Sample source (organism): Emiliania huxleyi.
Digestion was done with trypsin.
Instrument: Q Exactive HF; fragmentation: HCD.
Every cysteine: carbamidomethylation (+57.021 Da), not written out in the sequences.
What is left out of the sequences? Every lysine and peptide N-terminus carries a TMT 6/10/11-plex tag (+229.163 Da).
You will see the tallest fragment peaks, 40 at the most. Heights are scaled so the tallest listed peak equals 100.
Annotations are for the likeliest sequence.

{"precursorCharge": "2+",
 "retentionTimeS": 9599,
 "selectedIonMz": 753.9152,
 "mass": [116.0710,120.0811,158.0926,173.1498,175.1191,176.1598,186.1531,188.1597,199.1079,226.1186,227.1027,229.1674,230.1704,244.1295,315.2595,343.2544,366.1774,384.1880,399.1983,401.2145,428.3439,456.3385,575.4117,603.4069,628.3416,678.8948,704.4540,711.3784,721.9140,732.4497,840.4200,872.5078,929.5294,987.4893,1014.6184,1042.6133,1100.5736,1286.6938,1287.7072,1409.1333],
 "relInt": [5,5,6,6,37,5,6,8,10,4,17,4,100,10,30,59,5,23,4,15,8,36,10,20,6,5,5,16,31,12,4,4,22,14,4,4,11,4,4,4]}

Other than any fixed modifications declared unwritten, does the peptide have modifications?
Yes. The peptide carries the following: oxidation on M5.

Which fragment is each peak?
175.1191 y1 +R
401.2145 y3 +PE
628.3416 y6 +GGI
343.2544 b1 +L
456.3385 b2 +L
603.4069 b3 +F
732.4497 b4 +E
158.0926 y1-NH3
384.1880 y3-NH3
711.3784 y7-CH4SO
840.4200 y8-CH4SO
987.4893 y9-CH4SO
1100.5736 y10-CH4SO
872.5078 b6-CH4SO
929.5294 b7-CH4SO
1042.6133 b8-CH4SO
315.2595 a1
428.3439 a2
575.4117 a3
704.4540 a4
721.9140 prec-CH4SO 2+
199.1079 PE-CO internal
227.1027 PE internal
120.0811 imm(F)
230.1704 tag ion

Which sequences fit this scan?
LLFEM(+15.99)GGIPER (confidence 99%)

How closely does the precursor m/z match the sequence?
Referenced to the computed m/z of 753.9130, the error is +2.9 ppm.